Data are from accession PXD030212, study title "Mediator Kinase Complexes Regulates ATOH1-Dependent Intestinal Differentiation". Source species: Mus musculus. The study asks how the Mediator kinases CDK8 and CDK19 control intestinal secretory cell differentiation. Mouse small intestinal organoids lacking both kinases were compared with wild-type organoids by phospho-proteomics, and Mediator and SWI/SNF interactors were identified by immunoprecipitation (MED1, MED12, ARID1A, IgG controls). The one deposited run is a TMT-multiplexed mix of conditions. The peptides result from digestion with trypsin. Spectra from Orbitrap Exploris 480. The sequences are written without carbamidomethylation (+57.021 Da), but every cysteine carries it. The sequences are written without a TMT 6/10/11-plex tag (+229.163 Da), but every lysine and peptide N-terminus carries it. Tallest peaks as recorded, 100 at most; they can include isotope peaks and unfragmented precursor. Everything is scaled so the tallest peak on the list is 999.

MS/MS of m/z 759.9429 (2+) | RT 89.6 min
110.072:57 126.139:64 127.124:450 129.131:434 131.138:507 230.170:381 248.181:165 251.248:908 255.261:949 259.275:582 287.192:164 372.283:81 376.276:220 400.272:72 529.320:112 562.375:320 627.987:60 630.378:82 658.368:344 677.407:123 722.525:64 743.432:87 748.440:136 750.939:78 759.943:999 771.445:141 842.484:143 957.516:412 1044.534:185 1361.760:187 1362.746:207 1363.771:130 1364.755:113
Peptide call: GIQ(deam)EIADSVK
Reliability: high, 99%
Also possible: -
Molecular formula: C61[13C]8H117N13[15N]2O22; Share of listed intensity explained: 59%; Cleavages seen: 9 of 9; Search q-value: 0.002; Observed mass: 1517.871 Da; Stretches of unproven order: none
Matched peaks:
376.276,y1
562.375,y3
677.407,y4
748.440,y5
287.192,b1
400.272,b2
529.320,b3
658.368,b4
771.445,b5
842.484,b6
957.516,b7
1044.534,b8
372.283,a2
750.939,p-H2O 2+
759.943,p 2+
230.170,cleaved tag
127.124,tag reporter
129.131,tag reporter
131.138,tag reporter